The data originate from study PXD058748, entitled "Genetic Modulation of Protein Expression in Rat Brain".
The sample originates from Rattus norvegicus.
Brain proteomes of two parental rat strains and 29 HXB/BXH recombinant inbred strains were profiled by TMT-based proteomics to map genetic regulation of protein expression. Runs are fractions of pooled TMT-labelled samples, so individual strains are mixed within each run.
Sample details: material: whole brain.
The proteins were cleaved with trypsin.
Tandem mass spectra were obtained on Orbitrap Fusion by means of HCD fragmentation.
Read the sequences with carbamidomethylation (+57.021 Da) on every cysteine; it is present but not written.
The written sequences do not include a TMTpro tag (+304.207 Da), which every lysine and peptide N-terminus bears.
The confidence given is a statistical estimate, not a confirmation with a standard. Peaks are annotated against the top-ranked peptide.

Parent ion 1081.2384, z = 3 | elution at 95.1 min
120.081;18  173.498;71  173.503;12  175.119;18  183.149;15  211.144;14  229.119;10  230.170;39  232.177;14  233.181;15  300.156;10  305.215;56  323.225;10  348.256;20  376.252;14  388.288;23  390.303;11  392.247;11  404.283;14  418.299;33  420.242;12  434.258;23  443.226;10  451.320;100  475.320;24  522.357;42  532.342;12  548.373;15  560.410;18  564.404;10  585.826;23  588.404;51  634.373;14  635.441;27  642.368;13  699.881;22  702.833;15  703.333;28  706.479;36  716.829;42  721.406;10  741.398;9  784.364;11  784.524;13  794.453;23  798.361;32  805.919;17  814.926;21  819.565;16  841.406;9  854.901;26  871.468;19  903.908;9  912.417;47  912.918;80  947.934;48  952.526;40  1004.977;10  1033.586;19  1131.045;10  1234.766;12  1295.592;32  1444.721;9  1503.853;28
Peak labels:
  451.32 y1
  522.36 y2
  635.44 y3
  706.48 y4
  819.57 y5
  1234.77 y9
  434.26 b1
  634.37 b3
  721.41 b4
  1295.59 b9
  716.83 b10^2
  798.36 b11^2
  854.90 b12^2
  912.42 b13^2
  947.93 b14^2
  903.91 b13-NH3^2
  300.16 int. LDA
  305.22 cleaved tag
  912.92 b13^2+i
Proposed sequence: ESLSSDEQDHYLDALLSSQLALAK (prob. 0.99)
Mods: only the fixed ones
Chemical formula: C129[13C]14H231N31[15N]4O49
Theoretical neutral mass: 3240.7011 Da
Mass error: -2.4 ppm
Matched intensity: 44%
Bond coverage: 15 of 23
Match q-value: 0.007
Protein match: HECT and RLD domain containing E3 ubiquitin protein ligase family member 1 (Herc1, A0A0G2JTT6)
Protein positions: 68-91
Precursor neutral mass: 3240.693 Da